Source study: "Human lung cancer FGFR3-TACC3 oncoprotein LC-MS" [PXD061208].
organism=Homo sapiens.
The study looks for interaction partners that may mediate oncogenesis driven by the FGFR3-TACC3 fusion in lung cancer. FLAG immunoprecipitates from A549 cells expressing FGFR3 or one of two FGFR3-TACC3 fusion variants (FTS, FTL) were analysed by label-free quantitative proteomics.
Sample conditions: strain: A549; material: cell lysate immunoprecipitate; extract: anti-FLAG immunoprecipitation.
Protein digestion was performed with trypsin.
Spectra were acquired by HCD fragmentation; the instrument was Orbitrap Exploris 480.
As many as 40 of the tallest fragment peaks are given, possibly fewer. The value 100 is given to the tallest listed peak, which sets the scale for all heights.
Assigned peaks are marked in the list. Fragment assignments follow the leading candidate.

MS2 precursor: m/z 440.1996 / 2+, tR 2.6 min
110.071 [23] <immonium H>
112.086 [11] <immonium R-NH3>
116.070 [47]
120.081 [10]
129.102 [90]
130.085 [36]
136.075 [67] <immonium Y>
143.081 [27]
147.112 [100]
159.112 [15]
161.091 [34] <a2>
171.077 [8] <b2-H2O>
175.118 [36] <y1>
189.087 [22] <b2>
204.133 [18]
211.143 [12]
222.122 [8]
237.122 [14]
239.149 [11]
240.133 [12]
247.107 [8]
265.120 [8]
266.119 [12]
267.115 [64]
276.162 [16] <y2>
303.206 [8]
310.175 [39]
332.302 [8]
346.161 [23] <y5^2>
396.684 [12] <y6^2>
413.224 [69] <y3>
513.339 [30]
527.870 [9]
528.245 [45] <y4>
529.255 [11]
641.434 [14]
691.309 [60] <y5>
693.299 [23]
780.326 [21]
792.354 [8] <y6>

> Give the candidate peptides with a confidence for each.
STYDHTR [99%]

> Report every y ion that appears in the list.
y1, y2, y3, y4, y5 and y6.